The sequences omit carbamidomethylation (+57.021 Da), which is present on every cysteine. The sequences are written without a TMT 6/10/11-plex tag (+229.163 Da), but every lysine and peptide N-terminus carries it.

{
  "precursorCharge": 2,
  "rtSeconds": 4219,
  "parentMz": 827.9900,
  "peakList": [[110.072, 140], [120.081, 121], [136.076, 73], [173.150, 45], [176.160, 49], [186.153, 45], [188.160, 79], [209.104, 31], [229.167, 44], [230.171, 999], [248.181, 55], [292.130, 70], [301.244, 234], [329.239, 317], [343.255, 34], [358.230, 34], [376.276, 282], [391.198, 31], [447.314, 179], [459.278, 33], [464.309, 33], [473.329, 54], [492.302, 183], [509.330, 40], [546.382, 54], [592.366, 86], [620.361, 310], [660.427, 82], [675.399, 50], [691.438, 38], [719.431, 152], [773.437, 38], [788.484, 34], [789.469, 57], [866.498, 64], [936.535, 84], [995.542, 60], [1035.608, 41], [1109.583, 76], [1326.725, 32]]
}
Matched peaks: F immonium = 120.081, Y immonium = 136.076, whole tag = 230.171, int YQ = 292.130, a1 = 301.244, b1 = 329.239, y1 = 376.276, int YQV = 391.198, y2 = 447.314, a2 = 464.309, b2 = 492.302, y3 = 546.382, a3 = 592.366, b3 = 620.361, y4 = 660.427, a4 = 691.438, b4 = 719.431, y5 = 789.469, b5 = 866.498, y6 = 936.535, b6 = 995.542, y7 = 1035.608, b7 = 1109.583, y9 = 1326.725
Possible identities:
1) VYQVFENVAK: highly likely
Precursor mass error: +9.6 ppm
Intensity explained: 82%
Species: Mus musculus
Neutral mass: 1653.965 Da
Order not fixed by the main ion series: none

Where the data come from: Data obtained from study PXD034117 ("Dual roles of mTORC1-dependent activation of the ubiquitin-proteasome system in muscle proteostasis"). Sample origin: Mus musculus. Sample conditions: material: skeletal muscle. Digest: trypsin. Source instrument: Q Exactive HF.